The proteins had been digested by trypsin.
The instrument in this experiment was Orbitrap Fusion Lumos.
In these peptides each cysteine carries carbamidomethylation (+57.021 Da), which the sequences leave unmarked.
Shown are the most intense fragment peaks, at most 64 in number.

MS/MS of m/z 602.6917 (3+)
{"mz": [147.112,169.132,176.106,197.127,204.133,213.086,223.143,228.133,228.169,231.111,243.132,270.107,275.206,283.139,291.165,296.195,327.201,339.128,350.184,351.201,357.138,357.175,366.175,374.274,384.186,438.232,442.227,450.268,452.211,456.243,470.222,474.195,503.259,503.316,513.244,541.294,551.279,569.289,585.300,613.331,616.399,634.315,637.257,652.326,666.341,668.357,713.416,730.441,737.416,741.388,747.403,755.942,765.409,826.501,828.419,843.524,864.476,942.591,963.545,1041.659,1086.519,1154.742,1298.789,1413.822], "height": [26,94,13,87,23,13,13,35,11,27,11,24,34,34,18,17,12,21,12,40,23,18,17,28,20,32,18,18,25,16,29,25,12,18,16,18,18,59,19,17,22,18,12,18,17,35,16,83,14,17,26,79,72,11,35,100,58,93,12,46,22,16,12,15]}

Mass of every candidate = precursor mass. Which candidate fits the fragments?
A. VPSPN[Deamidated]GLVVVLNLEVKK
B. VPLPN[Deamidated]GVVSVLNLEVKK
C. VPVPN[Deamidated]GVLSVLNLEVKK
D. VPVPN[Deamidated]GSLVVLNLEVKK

Answer: D (VPVPN[Deamidated]GSLVVLNLEVKK).

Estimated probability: 0.95
Peak labels: 843.52 y7; 169.13 a2; 942.59 y8; 197.13 b2; 730.44 y6; 755.94 y14++; 765.41 b8; 569.29 internal PN[Deamidated]GSLV; 864.48 b9; 1041.66 y9; 228.13 internal LN; 275.21 y2; 470.22 internal PN[Deamidated]GSL; 374.27 y3; 147.11 y1; 747.40 b8-H2O; 270.11 internal PN[Deamidated]G; 357.14 internal PN[Deamidated]GS; 616.40 y5; 652.33 b7; 634.32 b7-H2O; 503.32 y4; 357.18 internal NLE; 296.20 b3; 1154.74 y10; 713.42 y6-NH3; 456.24 internal NLEV; 1413.82 y13; 737.42 a8; 213.09 internal PN[Deamidated]; 963.55 b10; 1298.79 y12; 327.20 internal VLN; 228.17 internal VK; 243.13 internal LE; 826.50 y7-NH3